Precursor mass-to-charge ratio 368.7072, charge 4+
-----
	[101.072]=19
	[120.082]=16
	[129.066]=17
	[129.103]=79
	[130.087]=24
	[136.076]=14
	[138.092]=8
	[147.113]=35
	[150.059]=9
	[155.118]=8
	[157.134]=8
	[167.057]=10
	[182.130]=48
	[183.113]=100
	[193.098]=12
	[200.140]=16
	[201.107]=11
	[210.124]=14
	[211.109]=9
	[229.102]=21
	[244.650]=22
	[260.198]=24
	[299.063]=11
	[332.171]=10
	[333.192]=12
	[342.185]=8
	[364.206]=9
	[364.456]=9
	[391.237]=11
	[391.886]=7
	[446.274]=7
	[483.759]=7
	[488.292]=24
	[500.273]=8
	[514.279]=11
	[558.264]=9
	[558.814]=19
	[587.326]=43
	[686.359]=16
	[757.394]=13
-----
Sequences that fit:
1. QVAGGGRTEKPMLK (prob. 0.90)
Modifications: none; Elemental formula: C62H110N20O19S; Bond coverage: 6 of 13; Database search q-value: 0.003; Precursor neutral mass: 1470.800 Da; Order not fixed by the main ion series: Q1-A3, G5-K10
What each peak is:
- a1, 101.072
- y1-18, 129.103
- y1-17, 130.087
- y1, 147.113
- a2, 200.140
- b2-18, 210.124
- b2-17, 211.109
- y4^2+, 244.650
- y2, 260.198
- internal-PML, 342.185
- precursor-18^4+, 364.206
- precursor-17^4+, 364.456
- y3, 391.237
- y11^3+, 391.886
- b10-18^2+, 483.759
- y4, 488.292
- y10^2+, 558.814
- y11^2+, 587.326

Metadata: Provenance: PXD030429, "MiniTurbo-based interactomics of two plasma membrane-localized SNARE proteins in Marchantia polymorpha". Sample origin: Marchantia polymorpha. Digestion enzyme: trypsin. The mass spectrometer used was Q Exactive, with HCD as the fragmentation method.